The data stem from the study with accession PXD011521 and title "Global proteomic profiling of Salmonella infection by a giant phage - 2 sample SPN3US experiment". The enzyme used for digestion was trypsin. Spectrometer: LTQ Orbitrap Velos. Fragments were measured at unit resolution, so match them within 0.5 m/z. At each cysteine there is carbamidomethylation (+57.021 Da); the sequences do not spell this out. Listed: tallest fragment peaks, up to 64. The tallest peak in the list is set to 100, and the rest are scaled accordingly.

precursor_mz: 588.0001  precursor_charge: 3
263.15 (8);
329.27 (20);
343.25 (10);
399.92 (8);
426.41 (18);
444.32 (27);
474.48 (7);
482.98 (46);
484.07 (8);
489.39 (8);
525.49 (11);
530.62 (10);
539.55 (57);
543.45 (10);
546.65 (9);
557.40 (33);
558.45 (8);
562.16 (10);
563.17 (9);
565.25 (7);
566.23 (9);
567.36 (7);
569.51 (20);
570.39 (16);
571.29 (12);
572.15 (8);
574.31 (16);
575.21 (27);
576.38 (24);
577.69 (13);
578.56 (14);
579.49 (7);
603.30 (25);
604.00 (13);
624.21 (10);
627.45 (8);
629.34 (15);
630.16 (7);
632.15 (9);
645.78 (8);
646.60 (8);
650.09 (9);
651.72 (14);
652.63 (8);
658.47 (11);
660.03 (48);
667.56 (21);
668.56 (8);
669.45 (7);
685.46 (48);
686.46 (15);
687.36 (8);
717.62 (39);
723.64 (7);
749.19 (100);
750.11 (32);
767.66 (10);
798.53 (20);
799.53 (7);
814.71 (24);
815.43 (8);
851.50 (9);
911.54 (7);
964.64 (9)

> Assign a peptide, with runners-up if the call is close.
LDGRPLAQLLQLDGPR (very strong, 99%)

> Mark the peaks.
- y3, 329.27
- y6²⁺, 343.25
- y7²⁺, 399.92
- b8²⁺, 426.41
- y4, 444.32
- b9²⁺, 482.98
- b10²⁺, 539.55
- y5, 557.40
- y5 isotope, 558.45
- b12²⁺, 660.03
- y6, 685.46
- y6 isotope, 686.46
- b13²⁺, 717.62
- b7, 723.64
- y14²⁺, 767.66
- y7, 798.53
- y7 isotope, 799.53
- b8, 851.50
- y8, 911.54
- b9, 964.64

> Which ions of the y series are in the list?
y3, y4, y5, y6, y7, y8 and y14.

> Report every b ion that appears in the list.
b7, b8, b9, b10, b12 and b13.

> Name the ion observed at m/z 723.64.
The signal at m/z 723.64 is annotated b7: the first 7 residues (LDGRPLA), charge 1+.

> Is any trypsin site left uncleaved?
There are none.